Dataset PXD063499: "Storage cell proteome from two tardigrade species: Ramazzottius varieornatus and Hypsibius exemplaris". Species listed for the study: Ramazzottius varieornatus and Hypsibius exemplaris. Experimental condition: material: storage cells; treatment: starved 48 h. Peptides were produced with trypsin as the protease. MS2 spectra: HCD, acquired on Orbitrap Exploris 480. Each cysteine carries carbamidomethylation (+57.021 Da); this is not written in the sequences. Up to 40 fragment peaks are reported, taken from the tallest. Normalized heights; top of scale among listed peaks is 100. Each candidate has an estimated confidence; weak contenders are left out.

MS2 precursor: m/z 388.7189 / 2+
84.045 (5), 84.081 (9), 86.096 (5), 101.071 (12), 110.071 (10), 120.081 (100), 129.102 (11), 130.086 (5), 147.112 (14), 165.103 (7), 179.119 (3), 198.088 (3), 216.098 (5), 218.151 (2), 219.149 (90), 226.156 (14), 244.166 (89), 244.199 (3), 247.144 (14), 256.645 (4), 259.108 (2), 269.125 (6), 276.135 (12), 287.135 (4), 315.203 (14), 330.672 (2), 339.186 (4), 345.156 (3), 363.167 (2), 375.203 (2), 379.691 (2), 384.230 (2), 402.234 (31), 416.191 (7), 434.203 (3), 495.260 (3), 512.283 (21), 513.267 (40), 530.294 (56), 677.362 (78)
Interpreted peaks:
147.112 y1
244.166 y2
315.203 y3
402.234 y4
530.294 y5
677.362 y6
339.186 y6++
247.144 b2
375.203 b3
129.102 y1-H2O
130.086 y1-NH3
226.156 y2-H2O
512.283 y5-H2O
513.267 y5-NH3
256.645 y5-H2O++
330.672 y6-NH3++
219.149 a2
198.088 int QS-H2O
216.098 int QS
269.125 int QSA-H2O
276.135 int FQ
287.135 int QSA
345.156 int FQS-H2O
363.167 int FQS
434.203 int FQSA
84.045 Imm-Q-NH3
84.081 Imm-K-NH3
101.071 Imm-Q
120.081 Imm-F
Candidate: VFQSAPK
Conf.: 0.99
Mods: none
Formula: C36H57N9O10
Monoisotopic mass: 775.4228 Da
Explained intensity: 93%
Bonds covered: 6 of 6
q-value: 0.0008
Taxon: Ramazzottius varieornatus
Measured neutral mass: 775.423 Da
Residues the ladder does not order: none